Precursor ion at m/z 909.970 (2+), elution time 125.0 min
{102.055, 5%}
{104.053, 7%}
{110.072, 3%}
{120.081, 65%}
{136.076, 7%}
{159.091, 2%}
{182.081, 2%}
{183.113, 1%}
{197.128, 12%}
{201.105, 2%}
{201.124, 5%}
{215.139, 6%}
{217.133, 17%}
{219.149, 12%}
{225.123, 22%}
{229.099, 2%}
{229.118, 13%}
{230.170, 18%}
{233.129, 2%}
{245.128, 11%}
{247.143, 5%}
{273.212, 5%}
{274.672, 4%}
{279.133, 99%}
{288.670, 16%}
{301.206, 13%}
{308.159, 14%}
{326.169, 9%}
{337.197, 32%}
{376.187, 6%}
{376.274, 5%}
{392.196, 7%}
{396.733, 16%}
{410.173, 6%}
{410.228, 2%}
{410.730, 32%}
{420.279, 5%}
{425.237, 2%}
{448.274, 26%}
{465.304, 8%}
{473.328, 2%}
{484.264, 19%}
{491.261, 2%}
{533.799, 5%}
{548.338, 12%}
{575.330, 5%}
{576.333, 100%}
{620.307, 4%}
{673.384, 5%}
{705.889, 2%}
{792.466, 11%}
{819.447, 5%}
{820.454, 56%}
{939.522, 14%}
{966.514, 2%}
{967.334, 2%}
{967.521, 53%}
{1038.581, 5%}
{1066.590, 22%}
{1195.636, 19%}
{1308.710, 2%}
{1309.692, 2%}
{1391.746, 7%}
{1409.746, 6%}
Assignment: [TMT6plex]-AFQPFFVELTMPY
Confidence in the match: very strong
Elemental formula: C87[13C]4H128N15[15N]O21S; Monoisotopic mass: 1817.9265 Da; Share of listed intensity explained: 73%; Backbone bonds with an ion: 12 of 12; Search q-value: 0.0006; Taxon: Felis catus; Precursor neutral mass: 1817.925 Da; Specificity: one end was not made by the enzyme; Order not shown by the fragments: none
Peak labels:
102.055 imm. E
104.053 imm. M
120.081 imm. F
136.076 imm. Y
182.081 y1
197.128 internal LT-H2O
201.105 internal MP-CO
201.124 internal VE-CO
215.139 internal LT
217.133 internal PF-CO
219.149 internal FV-CO
229.099 internal MP
229.118 internal VE
230.170 intact tag
245.128 internal PF
247.143 internal FV
273.212 a1
279.133 y2
301.206 b1
376.187 internal FVE
392.196 internal PFF
410.173 y3
420.279 a2
448.274 b2
491.261 internal PFFV
548.338 a3
576.333 b3
620.307 internal PFFVE
673.384 b4
820.454 b5
939.522 a6
967.521 b6
1066.590 b7
1195.636 b8
1308.710 b9
1391.746 b10-H2O

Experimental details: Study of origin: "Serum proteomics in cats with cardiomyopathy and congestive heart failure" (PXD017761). This sample is of Felis catus origin. The protease used was trypsin. Acquisition was done on Q Exactive.